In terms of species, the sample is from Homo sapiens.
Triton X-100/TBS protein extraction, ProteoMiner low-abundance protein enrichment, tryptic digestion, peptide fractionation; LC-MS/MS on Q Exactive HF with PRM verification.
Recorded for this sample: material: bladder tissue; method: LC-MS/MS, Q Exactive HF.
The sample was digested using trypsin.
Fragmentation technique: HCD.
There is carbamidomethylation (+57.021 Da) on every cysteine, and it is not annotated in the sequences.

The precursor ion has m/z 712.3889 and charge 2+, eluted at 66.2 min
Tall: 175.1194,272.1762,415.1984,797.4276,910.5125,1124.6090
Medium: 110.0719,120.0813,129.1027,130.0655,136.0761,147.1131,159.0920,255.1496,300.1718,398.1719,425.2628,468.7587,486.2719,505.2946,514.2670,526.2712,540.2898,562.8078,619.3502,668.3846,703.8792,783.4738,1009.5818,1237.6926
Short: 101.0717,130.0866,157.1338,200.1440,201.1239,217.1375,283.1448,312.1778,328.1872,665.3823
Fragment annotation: y1 +R 175.1194; y2 +H 312.1778; y3 +L 425.2628; y4 +D 540.2898; y5 +K 668.3846; y6 +E 797.4276; y7 +I 910.5125; y8 +V 1009.5818; y8^2+ 505.2946; y9 +D 1124.6090; y9^2+ 562.8078; y10 +L 1237.6926; y10^2+ 619.3502; b2 +WL 300.1718; b3 +D 415.1984; b4 +V 514.2670; a2 272.1762; a4 486.2719; precursor-NH3^2+ 703.8792; internal LDV 328.1872; imm H 110.0719; imm W 159.0920
Peptide candidates: {"WLDVIEKDLHR": "99%"}
Theoretical neutral mass: 1422.7619 Da
Mass error: +0.9 ppm
Share of listed intensity explained: 72%
Cleavages seen: 10 of 10
Order not fixed by the main ion series: none